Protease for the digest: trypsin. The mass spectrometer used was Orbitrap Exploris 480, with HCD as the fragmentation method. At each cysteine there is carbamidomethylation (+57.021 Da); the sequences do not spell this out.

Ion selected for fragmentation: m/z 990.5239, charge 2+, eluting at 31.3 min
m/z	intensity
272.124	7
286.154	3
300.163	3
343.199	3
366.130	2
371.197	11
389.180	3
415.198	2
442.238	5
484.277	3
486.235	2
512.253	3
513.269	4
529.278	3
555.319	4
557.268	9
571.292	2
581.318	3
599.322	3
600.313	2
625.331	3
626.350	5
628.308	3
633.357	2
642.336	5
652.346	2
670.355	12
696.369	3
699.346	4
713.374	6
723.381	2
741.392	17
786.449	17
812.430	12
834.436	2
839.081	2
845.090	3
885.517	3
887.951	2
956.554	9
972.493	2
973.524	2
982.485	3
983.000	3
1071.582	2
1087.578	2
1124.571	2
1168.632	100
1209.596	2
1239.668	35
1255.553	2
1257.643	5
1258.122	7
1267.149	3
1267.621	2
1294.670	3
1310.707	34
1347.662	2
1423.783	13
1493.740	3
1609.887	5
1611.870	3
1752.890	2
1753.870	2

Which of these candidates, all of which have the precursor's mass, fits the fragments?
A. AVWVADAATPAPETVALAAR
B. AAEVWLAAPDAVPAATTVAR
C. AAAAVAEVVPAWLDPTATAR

Candidate B, AAEVWLAAPDAVPAATTVAR.

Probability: 0.90
Explained peaks: y(12)+ = 1168.632, y(13)+ = 1239.668, y(14)+ = 1310.707, b(7)+ = 741.392, y(8)+ = 786.449, y(15)+ = 1423.783, b(8)+ = 812.430, b(6)+ = 670.355, b(4)+ = 371.197, y(10)+ = 956.554, b(5)+ = 557.268, b(3)+ = 272.124, a(5)+ = 529.278, int. VW = 286.154, a(4)+ = 343.199, y(9)+ = 885.517, int. AEVW = 486.235, int. EVW = 415.198, y(11)+ = 1071.582, b(7)-H2O+ = 723.381, b(6)-H2O+ = 652.346